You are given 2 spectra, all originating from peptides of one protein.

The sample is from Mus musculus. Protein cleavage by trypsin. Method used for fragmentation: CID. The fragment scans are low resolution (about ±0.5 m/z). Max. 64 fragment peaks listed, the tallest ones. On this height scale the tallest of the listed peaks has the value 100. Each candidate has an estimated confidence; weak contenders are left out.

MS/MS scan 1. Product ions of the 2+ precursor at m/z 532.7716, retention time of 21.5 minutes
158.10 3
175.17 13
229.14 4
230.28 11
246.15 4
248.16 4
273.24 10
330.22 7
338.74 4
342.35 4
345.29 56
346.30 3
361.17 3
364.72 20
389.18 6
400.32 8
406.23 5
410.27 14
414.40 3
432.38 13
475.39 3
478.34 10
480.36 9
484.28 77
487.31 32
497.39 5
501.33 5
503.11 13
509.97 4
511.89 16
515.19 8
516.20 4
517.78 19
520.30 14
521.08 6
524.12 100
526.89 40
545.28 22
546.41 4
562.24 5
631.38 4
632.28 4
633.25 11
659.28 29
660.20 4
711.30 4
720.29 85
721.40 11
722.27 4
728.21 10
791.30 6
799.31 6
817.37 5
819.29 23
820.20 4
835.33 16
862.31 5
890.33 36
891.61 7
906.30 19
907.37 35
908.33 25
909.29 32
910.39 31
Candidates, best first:
  (tmt)-DSINC(cam)AR - confident
Peak annotations: 158.10 [y(1)-NH3] | 175.17 [y(1)] | 229.14 [y(2)-NH3] | 246.15 [y(2)] | 345.29 [b(1)] | 389.18 [y(3)-NH3] | 406.23 [y(3)] | 432.38 [b(2)] | 503.11 [y(4)-NH3] | 520.30 [y(4)] | 524.12 [precursor-H2O(2+)] | 545.28 [b(3)] | 546.41 [b(3) 13C] | 631.38 [a(4)] | 633.25 [y(5)] | 659.28 [b(4)] | 660.20 [b(4) 13C] | 720.29 [y(6)] | 721.40 [y(6) 13C] | 819.29 [b(5)] | 820.20 [b(5) 13C] | 890.33 [b(6)]

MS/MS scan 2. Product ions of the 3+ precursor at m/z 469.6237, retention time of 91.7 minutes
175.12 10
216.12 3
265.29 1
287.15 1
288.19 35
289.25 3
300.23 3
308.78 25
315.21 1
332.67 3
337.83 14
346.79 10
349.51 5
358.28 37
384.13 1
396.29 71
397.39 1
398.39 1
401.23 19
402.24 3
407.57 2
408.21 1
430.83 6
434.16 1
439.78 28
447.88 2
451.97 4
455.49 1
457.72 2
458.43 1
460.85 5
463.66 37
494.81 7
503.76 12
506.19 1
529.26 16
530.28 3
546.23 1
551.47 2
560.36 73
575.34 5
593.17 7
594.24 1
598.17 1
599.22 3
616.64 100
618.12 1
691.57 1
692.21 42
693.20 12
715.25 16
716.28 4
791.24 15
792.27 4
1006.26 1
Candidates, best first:
  (tmt)-LYSVVSQLIR - confident
Peak annotations: 175.12 [y(1)] | 288.19 [y(2)] | 308.78 [y(5)(2+)] | 346.79 [b(4)(2+)] | 358.28 [y(6)(2+)] | 396.29 [b(5)(2+)] | 401.23 [y(3)] | 402.24 [y(3) 13C] | 430.83 [b(6)-H2O(2+)] | 439.78 [b(6)(2+)] | 463.66 [precursor-H2O(3+)] | 494.81 [b(7)-H2O(2+)] | 503.76 [b(7)(2+)] | 529.26 [y(4)] | 530.28 [y(4) 13C] | 560.36 [b(8)(2+)] | 575.34 [b(3)-H2O] | 593.17 [b(3)] | 594.24 [b(3) 13C] | 599.22 [y(5)-NH3] | 616.64 [b(9)(2+)] | 692.21 [b(4)] | 693.20 [b(4) 13C] | 715.25 [y(6)] | 716.28 [y(6) 13C] | 791.24 [b(5)] | 792.27 [b(5) 13C]

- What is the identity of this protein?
  Ubiquitin carboxyl-terminal hydrolase 9X (Usp9x, P70398).